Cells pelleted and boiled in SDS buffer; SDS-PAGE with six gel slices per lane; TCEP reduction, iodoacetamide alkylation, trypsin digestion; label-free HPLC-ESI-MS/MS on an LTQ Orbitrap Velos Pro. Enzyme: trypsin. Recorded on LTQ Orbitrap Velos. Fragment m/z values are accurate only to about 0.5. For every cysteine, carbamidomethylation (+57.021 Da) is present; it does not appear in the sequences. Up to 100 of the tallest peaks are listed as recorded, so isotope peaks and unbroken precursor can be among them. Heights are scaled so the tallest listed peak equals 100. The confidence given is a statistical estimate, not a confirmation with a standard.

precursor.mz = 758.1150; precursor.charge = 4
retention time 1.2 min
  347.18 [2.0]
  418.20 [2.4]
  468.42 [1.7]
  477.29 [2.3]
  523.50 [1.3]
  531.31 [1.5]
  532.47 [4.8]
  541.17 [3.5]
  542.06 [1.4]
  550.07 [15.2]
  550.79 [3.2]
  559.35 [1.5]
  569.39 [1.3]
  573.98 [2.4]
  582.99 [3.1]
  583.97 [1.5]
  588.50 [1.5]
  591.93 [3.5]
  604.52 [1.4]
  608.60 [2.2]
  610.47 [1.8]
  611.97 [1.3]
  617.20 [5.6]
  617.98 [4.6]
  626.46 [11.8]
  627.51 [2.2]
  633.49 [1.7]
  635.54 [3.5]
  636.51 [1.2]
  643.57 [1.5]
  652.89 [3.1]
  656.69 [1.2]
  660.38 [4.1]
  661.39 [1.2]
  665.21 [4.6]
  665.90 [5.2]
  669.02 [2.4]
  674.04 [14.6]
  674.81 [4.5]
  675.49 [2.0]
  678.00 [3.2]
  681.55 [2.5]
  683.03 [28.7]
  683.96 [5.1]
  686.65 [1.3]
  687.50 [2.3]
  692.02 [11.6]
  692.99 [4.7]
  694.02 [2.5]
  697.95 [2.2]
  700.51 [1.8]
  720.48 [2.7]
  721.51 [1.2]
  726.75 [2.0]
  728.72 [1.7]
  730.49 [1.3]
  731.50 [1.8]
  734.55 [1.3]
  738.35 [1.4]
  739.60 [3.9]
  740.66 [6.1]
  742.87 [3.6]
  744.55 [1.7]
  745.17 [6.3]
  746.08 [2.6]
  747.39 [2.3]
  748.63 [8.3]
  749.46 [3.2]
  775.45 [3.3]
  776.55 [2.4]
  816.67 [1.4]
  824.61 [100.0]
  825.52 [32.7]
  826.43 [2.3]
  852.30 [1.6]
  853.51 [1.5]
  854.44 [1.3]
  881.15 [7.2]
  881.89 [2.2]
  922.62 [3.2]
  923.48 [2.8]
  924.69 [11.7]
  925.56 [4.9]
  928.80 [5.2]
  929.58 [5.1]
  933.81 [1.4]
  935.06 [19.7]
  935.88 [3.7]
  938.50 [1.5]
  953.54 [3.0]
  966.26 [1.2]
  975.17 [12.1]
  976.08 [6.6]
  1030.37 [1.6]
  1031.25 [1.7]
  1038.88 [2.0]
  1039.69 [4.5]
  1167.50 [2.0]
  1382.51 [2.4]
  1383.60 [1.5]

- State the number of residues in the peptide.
  Its length is 29 residues.

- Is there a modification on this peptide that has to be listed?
  The answer is no.

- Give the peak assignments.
  y15+++ 550.07; b13-H2O++ 626.46; b14-H2O++ 683.03; b14++ 692.02; y15++ 824.61; y17++ 924.69; y27+++ 935.06; b10 953.54; y18++ 975.17

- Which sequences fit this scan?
  VQSGTHGNATQTSIPGVFAAGDVMDHIYR (confidence 98%)